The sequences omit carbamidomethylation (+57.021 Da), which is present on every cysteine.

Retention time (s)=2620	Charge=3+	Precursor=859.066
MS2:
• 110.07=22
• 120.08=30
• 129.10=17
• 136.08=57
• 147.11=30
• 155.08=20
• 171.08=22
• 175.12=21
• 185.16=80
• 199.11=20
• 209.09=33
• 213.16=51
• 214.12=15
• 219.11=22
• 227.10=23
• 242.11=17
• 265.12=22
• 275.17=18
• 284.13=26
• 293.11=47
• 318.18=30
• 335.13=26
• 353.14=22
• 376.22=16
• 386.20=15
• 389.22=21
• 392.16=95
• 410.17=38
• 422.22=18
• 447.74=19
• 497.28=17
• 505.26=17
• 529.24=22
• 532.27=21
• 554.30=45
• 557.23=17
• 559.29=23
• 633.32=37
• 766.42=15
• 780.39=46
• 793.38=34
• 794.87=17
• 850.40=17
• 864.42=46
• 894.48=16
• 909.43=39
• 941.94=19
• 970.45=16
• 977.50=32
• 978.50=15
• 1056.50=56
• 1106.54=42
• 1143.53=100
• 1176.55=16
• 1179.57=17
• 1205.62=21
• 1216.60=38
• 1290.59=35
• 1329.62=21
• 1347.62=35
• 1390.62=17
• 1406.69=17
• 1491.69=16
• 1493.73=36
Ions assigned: 147.11 [y_1 +K], 422.22 [y_4 +STS], 559.29 [y_5 +H], 793.38 [y_7 +SF], 864.42 [y_8 +A], 977.50 [y_9 +L], 1106.54 [y_10 +E], 1205.62 [y_11 +V], 1406.69 [y_13 +SN], 1493.73 [y_14 +S], 941.94 [y_17^2 +PEY], 970.45 [y_18^2 +G], 213.16 [b_2 +VL], 376.22 [b_3 +Y], 505.26 [b_4 +E], 129.10 [y_1-H2O], 185.16 [a_2], 110.07 [imm. H], 120.08 [imm. F], 136.08 [imm. Y]
Peptide: VLYEMGPEYSSNVELASFHSTSK, confident
PTMs: none; Elemental formula: C114H171N27O39S; Protein match: alanine transaminase (GPT2, E1BF40); Protein positions: 383-405; Measured neutral mass: 2574.176 Da; Order not shown by the fragments: V1-L2, P7-Y9, S11-N12, S17-F18, S20-S22
Probable second peptide in the scan: EPGSGFSFEFTEQQK, 2+, precursor 859.39. Ions: 227.10 [b_2], 275.17 [y_2], 284.13 [b_3], 532.27 [y_4], 633.32 [y_5], 780.39 [y_6], 909.43 [y_7], 1056.50 [y_8], 1143.53 [y_9], 1290.59 [y_10], 1347.62 [y_11]

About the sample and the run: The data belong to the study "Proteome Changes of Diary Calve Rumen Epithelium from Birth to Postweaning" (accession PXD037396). Organism(s): Bos taurus. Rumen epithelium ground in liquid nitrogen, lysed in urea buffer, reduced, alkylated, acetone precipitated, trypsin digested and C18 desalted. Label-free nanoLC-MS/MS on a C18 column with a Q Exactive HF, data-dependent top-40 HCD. Sample details: strain: Holstein; material: rumen epithelium. Proteolytic enzyme: trypsin. Measured on Q Exactive HF (HCD).